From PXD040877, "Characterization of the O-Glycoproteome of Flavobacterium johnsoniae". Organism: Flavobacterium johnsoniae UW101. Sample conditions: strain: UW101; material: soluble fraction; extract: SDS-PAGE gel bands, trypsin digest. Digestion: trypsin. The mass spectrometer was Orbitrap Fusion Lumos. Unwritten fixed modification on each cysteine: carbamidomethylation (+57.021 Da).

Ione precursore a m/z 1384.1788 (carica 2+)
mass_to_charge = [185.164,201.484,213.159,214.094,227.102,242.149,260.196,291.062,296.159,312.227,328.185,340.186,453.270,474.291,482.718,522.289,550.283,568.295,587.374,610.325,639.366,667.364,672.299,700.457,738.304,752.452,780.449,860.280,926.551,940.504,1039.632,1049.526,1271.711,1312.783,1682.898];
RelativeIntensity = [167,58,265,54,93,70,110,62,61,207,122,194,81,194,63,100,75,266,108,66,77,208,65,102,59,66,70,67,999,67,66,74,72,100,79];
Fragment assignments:
260.196  y2 +IK
474.291  y4 +DV
587.374  y5 +L
700.457  y6 +L
926.551  y8 +PE
1039.632  y9 +L
213.159  b2 +LV
312.227  b3 +V
1049.526  b9
185.164  a2
227.102  internal PE
328.185  internal VLD
340.186  internal LPE
453.270  internal LPEL
568.295  internal PELLD
667.364  internal PELLDV
Matches:
- LVVLDTM[+15.9949]NFWM[+15.9949]DCALPELLDVIK (high, 90%)
Molecular formula: C125H199N27O37S3 | Calculated mass: 2766.3682 Da | Explained intensity: 71% | Bond coverage: 9 of 22 | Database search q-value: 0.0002